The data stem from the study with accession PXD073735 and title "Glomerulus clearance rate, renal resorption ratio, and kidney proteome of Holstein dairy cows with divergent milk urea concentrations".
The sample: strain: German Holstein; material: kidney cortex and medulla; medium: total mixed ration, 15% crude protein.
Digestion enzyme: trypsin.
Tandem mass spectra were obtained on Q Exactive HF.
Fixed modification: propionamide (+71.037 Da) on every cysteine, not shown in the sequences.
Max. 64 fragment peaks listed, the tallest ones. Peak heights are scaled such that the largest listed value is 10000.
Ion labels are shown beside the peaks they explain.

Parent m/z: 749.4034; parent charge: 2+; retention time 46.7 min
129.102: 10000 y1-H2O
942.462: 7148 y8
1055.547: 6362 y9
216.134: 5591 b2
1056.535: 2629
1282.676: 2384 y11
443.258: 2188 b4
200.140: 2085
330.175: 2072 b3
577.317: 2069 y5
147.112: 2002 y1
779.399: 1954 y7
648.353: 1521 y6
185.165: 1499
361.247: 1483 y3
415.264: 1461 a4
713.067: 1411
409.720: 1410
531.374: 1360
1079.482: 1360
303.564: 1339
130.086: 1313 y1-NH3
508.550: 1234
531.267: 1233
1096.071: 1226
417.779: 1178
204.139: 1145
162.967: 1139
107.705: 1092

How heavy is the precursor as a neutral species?
The expression (m/z − 1.00728) × 2 evaluates to 1496.792 Da.

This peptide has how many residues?
A total of 13 residues.

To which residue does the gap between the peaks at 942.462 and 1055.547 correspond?
The interval measures 113.085 and matches leucine or isoleucine (L/I), residue mass 113.084.

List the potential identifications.
SKNILYMASETIK
Confidence in the match: 0.99
Alternatives: none in contention

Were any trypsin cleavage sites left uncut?
Count: 1. Location: after K2.

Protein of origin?
Glycine N-acyltransferase (GLYAT, Q2KIR7), residues 128 to 140 (shared; other genes: 1).